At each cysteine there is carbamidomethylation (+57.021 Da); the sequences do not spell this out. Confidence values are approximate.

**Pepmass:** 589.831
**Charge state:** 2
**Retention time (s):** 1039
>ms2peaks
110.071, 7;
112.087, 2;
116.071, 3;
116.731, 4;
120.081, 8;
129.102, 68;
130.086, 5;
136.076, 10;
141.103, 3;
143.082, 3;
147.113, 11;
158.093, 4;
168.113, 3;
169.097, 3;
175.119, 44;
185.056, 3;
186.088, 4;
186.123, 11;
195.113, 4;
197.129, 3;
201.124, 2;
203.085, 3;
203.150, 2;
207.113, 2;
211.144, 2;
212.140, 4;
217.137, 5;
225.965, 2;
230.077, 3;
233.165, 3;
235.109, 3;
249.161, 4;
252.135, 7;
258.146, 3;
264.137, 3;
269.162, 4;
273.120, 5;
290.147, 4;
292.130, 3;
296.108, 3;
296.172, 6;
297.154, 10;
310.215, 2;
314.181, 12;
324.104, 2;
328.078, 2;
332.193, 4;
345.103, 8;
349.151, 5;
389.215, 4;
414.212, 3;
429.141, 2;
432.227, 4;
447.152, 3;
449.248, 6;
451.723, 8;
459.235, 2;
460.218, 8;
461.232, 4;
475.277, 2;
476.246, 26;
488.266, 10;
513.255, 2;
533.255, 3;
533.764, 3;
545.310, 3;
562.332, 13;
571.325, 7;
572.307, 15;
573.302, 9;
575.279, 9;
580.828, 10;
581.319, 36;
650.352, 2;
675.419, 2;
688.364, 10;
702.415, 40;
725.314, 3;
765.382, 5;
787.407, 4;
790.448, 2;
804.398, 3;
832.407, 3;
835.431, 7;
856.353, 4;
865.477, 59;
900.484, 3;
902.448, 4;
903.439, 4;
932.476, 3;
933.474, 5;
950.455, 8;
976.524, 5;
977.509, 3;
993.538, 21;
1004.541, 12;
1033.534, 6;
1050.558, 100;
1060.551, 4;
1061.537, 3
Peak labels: 175.119 = y1 +R; 290.147 = y2 +D; 389.215 = y3 +V; 476.246 = y4 +S; 702.415 = y6 +IL; 865.477 = y7 +Y; 993.538 = y8 +Q; 1050.558 = y9 +G; 186.123 = b2 +KG; 314.181 = b3 +Q; 790.448 = b7; 1004.541 = b9 +VD; 158.093 = y1-NH3; 273.120 = y2-NH3; 571.325 = y5-H2O; 572.307 = y5-NH3; 488.266 = y8-H2O 2+; 1033.534 = y9-NH3; 168.113 = b2-H2O; 169.097 = b2-NH3; 296.172 = b3-H2O; 297.154 = b3-NH3; 459.235 = b4-H2O; 460.218 = b4-NH3; 573.302 = b5-NH3; 580.828 = precursor-H2O 2+; 581.319 = precursor-NH3 2+; 186.088 = internal-GQ; 201.124 = internal-LS; 292.130 = internal-QY; 349.151 = internal-GQY; 112.087 = imm. R-NH3; 136.076 = imm. Y
Candidate sequences:
#1 KGQYILSVDR, 0.99
Modifications: none | Formula: C52H87N15O16 | Calculated monoisotopic mass: 1177.6455 Da | Intensity explained: 59% | Bonds covered: 8 of 9 | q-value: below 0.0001 | Neutral mass: 1177.647 Da

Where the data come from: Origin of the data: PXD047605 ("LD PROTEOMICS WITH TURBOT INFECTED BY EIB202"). Material from Scophthalmus maximus was analysed. Conditions of this sample: material: liver lipid droplets; time: 48 hours post-injection; treatment: PBS injection (control). Digestion protease: trypsin. Setup: Q Exactive HF, HCD.